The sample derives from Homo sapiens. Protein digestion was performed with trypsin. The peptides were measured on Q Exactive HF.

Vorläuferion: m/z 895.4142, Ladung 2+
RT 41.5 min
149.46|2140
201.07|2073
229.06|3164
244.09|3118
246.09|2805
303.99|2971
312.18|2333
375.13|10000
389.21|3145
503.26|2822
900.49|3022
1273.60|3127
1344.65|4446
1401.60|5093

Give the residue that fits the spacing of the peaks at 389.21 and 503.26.
The gap equals 114.05 and corresponds to asparagine (N), which has a residue mass of 114.04.

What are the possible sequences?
{"MNEAAEEDRQLNNQK": "99%"}

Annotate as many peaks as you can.
229.06 -> b2-NH3; 244.09 -> internal NE; 246.09 -> b2; 375.13 -> b3; 389.21 -> y3; 503.26 -> y4; 900.49 -> y7; 1273.60 -> y10; 1344.65 -> y11; 1401.60 -> b12

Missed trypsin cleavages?
The sequence shows 1: after R9.

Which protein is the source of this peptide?
Protein IWS1 homolog (IWS1, Q96ST2), residues 567 to 581.

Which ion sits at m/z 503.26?
mz=503.26; ion=y4; description=the last 4 residues (NNQK), charge 1+

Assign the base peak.
Ion: b3. m/z: 375.13. Corresponds to the first 3 residues (MNE), charge 1+.